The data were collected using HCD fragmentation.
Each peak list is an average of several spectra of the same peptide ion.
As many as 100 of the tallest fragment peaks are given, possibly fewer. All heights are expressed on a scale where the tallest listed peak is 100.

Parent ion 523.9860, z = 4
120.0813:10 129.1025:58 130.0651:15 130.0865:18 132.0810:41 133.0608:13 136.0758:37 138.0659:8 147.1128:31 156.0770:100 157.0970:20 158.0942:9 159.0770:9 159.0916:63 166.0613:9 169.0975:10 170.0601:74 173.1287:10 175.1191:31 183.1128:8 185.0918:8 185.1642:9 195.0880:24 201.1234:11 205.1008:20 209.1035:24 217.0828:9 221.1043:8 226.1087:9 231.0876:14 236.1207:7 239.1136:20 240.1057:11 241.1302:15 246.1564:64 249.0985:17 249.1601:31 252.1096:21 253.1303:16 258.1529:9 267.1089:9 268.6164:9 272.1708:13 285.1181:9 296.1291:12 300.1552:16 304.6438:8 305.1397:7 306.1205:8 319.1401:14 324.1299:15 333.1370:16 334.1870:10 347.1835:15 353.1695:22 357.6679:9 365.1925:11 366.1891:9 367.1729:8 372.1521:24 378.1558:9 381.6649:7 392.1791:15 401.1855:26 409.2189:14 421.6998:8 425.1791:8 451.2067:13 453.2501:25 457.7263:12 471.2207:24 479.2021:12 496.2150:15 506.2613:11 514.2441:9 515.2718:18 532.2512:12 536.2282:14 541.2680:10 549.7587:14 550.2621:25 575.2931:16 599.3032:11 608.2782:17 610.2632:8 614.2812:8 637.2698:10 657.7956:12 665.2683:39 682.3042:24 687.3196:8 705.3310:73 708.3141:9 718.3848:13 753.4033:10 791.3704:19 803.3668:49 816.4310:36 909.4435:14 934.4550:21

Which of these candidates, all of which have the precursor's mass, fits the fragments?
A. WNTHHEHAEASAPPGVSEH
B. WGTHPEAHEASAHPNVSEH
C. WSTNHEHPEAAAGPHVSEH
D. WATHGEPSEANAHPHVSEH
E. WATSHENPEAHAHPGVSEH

WATHGEPSEANAHPHVSEH, candidate D.

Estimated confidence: 0.99
Peak labels:
  138.0659 y1-H2O
  156.0770 y1
  159.0916 W immonium
  267.1089 y2-H2O
  285.1181 y2
  304.6438 y5^2+
  306.1205 internal HGE-H2O
  324.1299 internal HGE
  334.1870 internal PHV
  353.1695 y6^2+
  367.1729 internal ATHG
  372.1521 y3
  421.6998 y7^2+
  425.1791 internal THGE
  471.2207 y4
  514.2441 y9^2+
  549.7587 y10^2+
  550.2621 internal PHVSE
  608.2782 y5
  614.2812 y11^2+
  657.7956 y12^2+
  682.3042 b6
  687.3196 y6-H2O
  705.3310 y6